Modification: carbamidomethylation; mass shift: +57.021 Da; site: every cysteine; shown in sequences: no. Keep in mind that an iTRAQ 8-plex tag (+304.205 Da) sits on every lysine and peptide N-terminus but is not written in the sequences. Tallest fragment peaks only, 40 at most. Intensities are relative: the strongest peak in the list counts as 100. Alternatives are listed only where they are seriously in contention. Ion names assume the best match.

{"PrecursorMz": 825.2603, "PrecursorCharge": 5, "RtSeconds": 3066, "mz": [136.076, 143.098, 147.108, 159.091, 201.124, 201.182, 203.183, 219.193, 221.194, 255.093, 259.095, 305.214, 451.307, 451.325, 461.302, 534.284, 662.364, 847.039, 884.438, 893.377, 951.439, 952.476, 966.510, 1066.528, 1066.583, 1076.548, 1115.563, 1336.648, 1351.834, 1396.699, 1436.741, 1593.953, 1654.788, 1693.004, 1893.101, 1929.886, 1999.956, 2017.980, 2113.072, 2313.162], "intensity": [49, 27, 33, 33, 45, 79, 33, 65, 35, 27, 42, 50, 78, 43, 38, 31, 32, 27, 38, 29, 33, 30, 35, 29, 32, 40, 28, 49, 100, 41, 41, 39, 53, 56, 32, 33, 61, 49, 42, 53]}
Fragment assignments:
y1 +K: 451.33
y6: 1351.83
y8 +EI: 1593.95
y9 +V: 1693.00
b2 +ND: 534.28
b5 +DED: 893.38
b7 +AK: 1396.70
b9 +EE: 1654.79
b10^2 +L: 884.44
b12 +YS: 2017.98
b14^2 +LV: 1115.56
b12-H2O: 1999.96
b13-H2O: 2113.07
b15-H2O: 2313.16
imm Y: 136.08
Top candidate: NDDEDAKEELYSLVTVVEIPKEEIK
P(correct): 90%
Alternative assignments: n/a
Monoisotopic mass: 4121.2706 Da
Mass error: -1.3 ppm
Cleavages seen: 11 of 24
Order taken from the database: N1-D2, D3-D5, A6-K7, Y11-S12, L13-V14, T15-V16, E18-I19, P20-I24

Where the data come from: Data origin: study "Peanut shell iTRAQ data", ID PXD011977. Sample species: Arachis hypogaea. Sample details: run type: fraction series; material: shell; extract: high-pH reversed-phase peptide fraction; itraq channels: mixed treatment conditions. Proteolytic enzyme: trypsin. Run on TripleTOF 5600.